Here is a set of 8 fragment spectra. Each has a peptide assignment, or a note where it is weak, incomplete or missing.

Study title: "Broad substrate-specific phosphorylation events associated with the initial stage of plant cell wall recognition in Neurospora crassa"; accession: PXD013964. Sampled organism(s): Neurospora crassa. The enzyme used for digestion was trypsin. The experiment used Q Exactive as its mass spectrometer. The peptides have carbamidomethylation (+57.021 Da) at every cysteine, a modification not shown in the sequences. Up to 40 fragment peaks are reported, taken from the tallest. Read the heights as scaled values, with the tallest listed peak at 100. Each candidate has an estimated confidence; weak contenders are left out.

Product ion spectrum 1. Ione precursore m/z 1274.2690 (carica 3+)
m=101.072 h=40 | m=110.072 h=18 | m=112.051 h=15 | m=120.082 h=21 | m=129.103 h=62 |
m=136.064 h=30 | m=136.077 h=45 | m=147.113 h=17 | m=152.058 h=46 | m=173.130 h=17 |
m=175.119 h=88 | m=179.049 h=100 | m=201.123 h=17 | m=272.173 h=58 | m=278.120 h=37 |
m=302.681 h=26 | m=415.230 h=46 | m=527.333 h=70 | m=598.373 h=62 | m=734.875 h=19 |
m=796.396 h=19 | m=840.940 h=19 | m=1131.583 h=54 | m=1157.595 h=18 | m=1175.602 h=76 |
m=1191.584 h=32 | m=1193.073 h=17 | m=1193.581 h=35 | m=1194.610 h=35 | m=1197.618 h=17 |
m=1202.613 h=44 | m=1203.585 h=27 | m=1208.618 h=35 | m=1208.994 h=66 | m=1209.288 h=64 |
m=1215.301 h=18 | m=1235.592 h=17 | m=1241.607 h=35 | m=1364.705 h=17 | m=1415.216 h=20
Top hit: none found

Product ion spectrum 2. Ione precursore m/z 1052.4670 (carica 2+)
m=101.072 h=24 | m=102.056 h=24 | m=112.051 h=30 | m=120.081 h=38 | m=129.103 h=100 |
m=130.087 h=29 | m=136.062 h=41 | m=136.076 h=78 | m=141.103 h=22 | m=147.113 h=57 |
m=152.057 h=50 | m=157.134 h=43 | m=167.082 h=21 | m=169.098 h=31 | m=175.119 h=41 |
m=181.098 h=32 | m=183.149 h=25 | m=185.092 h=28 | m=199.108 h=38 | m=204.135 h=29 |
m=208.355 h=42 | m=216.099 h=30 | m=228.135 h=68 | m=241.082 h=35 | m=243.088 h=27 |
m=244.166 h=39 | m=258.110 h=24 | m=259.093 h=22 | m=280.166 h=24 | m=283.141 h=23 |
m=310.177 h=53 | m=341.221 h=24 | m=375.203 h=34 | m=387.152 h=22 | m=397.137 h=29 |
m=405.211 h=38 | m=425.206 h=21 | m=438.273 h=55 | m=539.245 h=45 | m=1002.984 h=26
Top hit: NAQRVESGIS[Phospho]MDTLDSNGK at M+2
Assignment confidence: 35%
Runners-up: NAQRVES[Phospho]GISMDTLDSNGK at M+2 (15%); NAQRVESGISMDT[Phospho]LDSNGK at M+2 (10%)
Peak assignments under the best match: 147.113 [y1], 204.135 [y2], 405.211 [y4], 129.103 [y1-H2O], 130.087 [y1-NH3], 101.072 [imm(Q)], 102.056 [imm(E)]

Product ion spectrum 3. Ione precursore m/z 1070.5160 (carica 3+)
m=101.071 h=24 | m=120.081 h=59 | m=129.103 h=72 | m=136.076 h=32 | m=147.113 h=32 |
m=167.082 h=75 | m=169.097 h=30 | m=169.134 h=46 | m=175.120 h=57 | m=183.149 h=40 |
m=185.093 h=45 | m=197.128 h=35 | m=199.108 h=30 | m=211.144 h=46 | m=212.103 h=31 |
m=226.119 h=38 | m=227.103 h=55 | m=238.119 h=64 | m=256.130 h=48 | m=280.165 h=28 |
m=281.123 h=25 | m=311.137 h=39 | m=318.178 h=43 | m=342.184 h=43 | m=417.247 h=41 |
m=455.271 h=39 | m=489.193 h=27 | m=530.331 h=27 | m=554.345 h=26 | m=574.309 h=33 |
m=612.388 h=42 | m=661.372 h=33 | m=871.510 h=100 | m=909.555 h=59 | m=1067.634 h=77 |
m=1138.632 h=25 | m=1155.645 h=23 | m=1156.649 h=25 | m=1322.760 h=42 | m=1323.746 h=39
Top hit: ESTSS[Phospho]PSAYPGSSPLAATNPSAPVPIMLVGNK at M+2
Assignment confidence: 40%
Runners-up: ESTSSPS[Phospho]AYPGSSPLAATNPSAPVPIMLVGNK at M+2 (10%); ESTSSPSAYPGSS[Phospho]PLAATNPSAPVPIMLVGNK at M+2 (10%); ESTS[Phospho]SPSAYPGSSPLAATNPSAPVPIMLVGNK at M+2 (10%)
Peak assignments under the best match: 147.113 [y1], 318.178 [y3], 417.247 [y4], 530.331 [y5], 661.372 [y6], 871.510 [y8], 1067.634 [y10], 1322.760 [y13], 129.103 [y1-H2O], 238.119 [internal-PSA-H2O], 256.130 [internal-PSA], 342.184 [internal-PIM], 455.271 [internal-PIML], 136.076 [imm(Y)]

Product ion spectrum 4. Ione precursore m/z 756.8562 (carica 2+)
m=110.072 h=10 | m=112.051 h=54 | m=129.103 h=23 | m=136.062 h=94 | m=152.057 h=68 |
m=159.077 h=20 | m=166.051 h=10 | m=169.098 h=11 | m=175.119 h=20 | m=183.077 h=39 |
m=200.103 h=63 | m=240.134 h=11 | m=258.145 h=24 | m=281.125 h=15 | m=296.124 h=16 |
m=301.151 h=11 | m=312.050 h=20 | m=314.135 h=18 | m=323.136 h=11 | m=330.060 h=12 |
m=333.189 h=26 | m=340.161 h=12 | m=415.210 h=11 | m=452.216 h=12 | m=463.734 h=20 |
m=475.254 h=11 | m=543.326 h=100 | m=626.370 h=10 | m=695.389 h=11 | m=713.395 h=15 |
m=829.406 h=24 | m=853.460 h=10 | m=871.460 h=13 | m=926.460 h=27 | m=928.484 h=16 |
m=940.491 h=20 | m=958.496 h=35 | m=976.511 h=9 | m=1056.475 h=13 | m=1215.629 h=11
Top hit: AQTGVSGTST[Phospho]PIGTR
Assignment confidence: 90%
Runners-up: AQTGVSGTS[Phospho]TPIGTR (10%)
Mods: phosphorylation on T10; Elemental formula: C58H102N19O26P; Theoretical neutral mass: 1511.6981 Da; Organism: Neurospora crassa
Peak assignments under the best match: 175.119 [y1], 333.189 [y3], 543.326 [y5], 1056.475 [y10], 200.103 [b2], 301.151 [b3], 713.395 [y7-H3PO4], 871.460 [y9-H3PO4], 958.496 [y10-H3PO4], 1215.629 [y13-H3PO4], 183.077 [b2-NH3], 340.161 [b4-H2O], 240.134 [internal-TGV-H2O], 258.145 [internal-TGV]

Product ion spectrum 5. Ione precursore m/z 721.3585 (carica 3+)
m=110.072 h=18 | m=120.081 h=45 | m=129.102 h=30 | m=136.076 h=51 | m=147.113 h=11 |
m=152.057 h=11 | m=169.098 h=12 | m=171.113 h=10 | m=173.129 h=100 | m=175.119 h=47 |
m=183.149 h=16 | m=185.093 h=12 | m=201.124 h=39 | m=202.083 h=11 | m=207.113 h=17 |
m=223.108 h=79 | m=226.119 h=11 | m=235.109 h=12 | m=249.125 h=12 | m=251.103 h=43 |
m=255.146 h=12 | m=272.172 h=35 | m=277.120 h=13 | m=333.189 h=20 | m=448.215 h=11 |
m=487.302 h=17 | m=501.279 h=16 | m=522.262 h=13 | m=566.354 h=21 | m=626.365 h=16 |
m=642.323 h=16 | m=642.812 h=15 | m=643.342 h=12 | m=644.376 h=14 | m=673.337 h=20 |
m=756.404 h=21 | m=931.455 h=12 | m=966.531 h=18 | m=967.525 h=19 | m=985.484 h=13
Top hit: SPLHSPLTAS[Phospho]PSYVTLASPR at M+1
Assignment confidence: 20%
Runners-up: SPLHSPLTASPSY[Phospho]VTLASPR at M+1 (5%)
Peak assignments under the best match: 175.119 [y1], 272.172 [y2], 644.376 [y6], 185.093 [b2], 522.262 [b5], 255.146 [y2-NH3], 207.113 [y4-NH3^2+], 626.365 [y6-H2O], 110.072 [imm(H)], 136.076 [imm(Y)]

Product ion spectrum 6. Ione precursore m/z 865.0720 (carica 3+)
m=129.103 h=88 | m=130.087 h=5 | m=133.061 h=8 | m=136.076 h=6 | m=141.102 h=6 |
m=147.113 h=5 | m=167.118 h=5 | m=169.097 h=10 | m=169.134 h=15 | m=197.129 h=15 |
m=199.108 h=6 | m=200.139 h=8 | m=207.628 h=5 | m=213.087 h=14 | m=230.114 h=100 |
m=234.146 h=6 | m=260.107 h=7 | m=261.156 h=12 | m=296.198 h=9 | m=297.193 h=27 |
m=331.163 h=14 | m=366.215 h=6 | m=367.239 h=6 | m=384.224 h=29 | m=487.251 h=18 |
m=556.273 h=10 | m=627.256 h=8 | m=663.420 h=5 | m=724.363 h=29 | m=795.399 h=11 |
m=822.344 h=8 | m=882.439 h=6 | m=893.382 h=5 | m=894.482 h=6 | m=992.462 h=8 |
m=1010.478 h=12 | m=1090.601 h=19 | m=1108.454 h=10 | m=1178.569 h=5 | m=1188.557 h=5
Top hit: KTAT[Phospho]PAEEAEPAKPVVAPAS[Phospho]PENK at M+1
Assignment confidence: 75%
Runners-up: KT[Phospho]ATPAEEAEPAKPVVAPAS[Phospho]PENK at M+1 (10%)
Organism: Neurospora crassa
Peak assignments under the best match: 147.113 [y1], 261.156 [y2], 487.251 [y4], 822.344 [y7], 893.382 [y8], 992.462 [y9], 1188.557 [y11], 1108.454 [b10], 129.103 [y1-H2O], 130.087 [y1-NH3], 556.273 [y5-H3PO4], 724.363 [y7-H3PO4], 795.399 [y8-H3PO4], 894.482 [y9-H3PO4], 1090.601 [y11-H3PO4], 384.224 [b4-H3PO4], 1010.478 [b10-H3PO4], 1178.569 [b12-H3PO4], 296.198 [internal-PVV], 297.193 [internal-PAK]

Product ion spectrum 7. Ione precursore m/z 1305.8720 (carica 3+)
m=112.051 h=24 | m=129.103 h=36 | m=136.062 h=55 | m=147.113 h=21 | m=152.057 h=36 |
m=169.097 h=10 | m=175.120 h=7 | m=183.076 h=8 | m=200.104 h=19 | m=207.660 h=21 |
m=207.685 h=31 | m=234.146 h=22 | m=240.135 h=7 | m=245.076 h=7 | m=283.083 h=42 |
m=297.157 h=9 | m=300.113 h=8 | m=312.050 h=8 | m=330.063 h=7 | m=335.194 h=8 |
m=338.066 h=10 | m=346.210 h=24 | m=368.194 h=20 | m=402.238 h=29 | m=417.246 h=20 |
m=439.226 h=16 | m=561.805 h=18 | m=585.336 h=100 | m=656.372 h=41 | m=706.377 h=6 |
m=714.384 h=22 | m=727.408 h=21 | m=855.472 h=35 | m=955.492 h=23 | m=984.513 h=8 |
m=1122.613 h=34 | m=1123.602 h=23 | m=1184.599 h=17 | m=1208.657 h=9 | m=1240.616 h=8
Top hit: LS[Phospho]VDET[Phospho]KPAPAAAN[Deamidated]GNDSDAESGDEEAEEGAAAPAAGAAK
Assignment confidence: 20%
Runners-up: LS[Phospho]VDETKPAPAAANGNDSDAES[Phospho]GDEEAEEGAAAPAAGAAK at M+1 (10%); LSVDETKPAPAAANGNDS[Phospho]DAES[Phospho]GDEEAEEGAAAPAAGAAK at M+1 (5%); LS[Phospho]VDETKPAPAAANGNDS[Phospho]DAESGDEEAEEGAAAPAAGAAK at M+1 (5%)
Peak assignments under the best match: 147.113 [y1], 346.210 [y4], 417.246 [y5], 585.336 [y7], 656.372 [y8], 727.408 [y9], 855.472 [y11], 984.513 [y12], 1184.599 [y14], 129.103 [y1-H2O], 200.104 [internal-GAA], 240.135 [internal-APA], 297.157 [internal-PAAG], 368.194 [internal-PAAGA]

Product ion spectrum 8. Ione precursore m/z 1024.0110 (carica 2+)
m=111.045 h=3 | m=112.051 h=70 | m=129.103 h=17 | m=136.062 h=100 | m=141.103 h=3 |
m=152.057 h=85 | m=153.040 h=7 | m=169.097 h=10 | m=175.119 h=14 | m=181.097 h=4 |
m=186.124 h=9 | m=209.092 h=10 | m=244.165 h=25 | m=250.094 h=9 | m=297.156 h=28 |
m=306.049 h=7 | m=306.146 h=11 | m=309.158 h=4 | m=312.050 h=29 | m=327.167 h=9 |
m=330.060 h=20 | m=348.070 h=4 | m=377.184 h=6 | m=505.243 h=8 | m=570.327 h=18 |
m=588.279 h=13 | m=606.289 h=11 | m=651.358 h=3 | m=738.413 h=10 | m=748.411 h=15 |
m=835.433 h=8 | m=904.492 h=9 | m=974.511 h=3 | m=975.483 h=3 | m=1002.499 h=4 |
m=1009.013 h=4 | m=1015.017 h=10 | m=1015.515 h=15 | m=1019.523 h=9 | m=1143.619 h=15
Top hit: PAGGSTGVSSARPSSPPPPGGAR
Assignment confidence: 90%
Mods: none; Elemental formula: C85H139N29O30; Theoretical neutral mass: 2046.0243 Da; Organism: Neurospora crassa
Peak assignments: 175.119 [y1], 651.358 [y7], 748.411 [y8], 835.433 [y9], 1019.523 [y11], 975.483 [y22^2+], 169.097 [b2], 1002.499 [y11-NH3], 141.103 [a2], 1015.017 [p-H2O^2+], 1015.515 [p-NH3^2+]